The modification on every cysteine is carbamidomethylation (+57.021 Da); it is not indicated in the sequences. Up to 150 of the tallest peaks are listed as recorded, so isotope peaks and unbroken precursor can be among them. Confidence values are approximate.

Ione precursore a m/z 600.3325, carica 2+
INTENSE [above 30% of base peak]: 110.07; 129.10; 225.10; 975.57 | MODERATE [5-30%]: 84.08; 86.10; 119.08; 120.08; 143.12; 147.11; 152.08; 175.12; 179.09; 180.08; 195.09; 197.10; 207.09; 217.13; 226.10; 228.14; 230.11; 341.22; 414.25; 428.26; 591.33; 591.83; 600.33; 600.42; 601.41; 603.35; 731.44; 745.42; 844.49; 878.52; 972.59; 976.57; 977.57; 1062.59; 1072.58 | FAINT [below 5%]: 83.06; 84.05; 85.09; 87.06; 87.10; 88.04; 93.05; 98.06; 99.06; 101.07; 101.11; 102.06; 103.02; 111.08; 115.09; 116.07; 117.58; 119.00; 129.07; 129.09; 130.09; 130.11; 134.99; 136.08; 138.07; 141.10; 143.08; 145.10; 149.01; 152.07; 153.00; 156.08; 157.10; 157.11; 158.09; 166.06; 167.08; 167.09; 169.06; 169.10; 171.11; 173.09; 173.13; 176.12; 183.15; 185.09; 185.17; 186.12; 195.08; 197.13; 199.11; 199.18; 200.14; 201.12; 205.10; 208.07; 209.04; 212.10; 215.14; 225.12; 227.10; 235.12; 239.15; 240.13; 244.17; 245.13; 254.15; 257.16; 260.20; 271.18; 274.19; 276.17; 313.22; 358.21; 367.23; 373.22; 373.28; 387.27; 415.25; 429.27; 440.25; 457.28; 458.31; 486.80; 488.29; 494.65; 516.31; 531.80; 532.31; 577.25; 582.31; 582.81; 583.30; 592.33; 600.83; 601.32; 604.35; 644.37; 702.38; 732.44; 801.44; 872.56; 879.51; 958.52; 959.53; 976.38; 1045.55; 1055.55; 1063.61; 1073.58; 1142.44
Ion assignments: 110.07 = imm H; 225.10 = b2; 975.57 = y8; 976.57 = y8 isotope; 86.10 = imm L/I; 197.10 = a2; 84.08 = imm K-NH3; 175.12 = y1; 591.33 = p-H2O++; 591.83 = p-H2O++ isotope; 603.35 = y5; 1062.59 = y9; 878.52 = y7; 120.08 = imm F; 977.57 = y8 2nd isotope; 226.10 = b2 isotope; 207.09 = b2-H2O; 217.13 = internal PF-CO; 731.44 = y6; 488.29 = y8++; 531.80 = y9++; 102.06 = imm E; 111.08 = imm H isotope; 387.27 = y3; 157.10 = internal SP-CO; 84.05 = imm E-H2O; 276.17 = internal FK; 958.52 = y8-NH3; 185.09 = internal SP; 516.31 = y4; 592.33 = p-H2O++ 2nd isotope; 87.10 = imm L/I isotope; 245.13 = internal PF; 732.44 = y6 isotope; 158.09 = y1-NH3; 532.31 = y9++ isotope; 227.10 = b2 2nd isotope; 257.16 = y2-NH3; 959.53 = y8-NH3 isotope; 274.19 = y2; 604.35 = y5 isotope; 85.09 = imm K-NH3 isotope; 101.11 = imm K; 167.08 = internal SP-H2O; 373.22 = internal PFK; 176.12 = y1 isotope; 157.11 = y1-H2O
Sequences that fit:
1. HSPFKSELVR | 99%
Mods: none
Calculated mass: 1198.6459 Da
Precursor error: +3.8 ppm
Explained intensity: 57%
Cleavages seen: 9 of 9
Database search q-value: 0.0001
Neutral mass: 1198.650 Da
Order taken from the database: none

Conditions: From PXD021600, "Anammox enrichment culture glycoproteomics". The study's record names Candidatus Kuenenia stuttgartensis and Candidatus Brocadia sapporoensis. The sample: material: enrichment culture biomass. The protease here was trypsin. These are HCD spectra acquired on Q Exactive.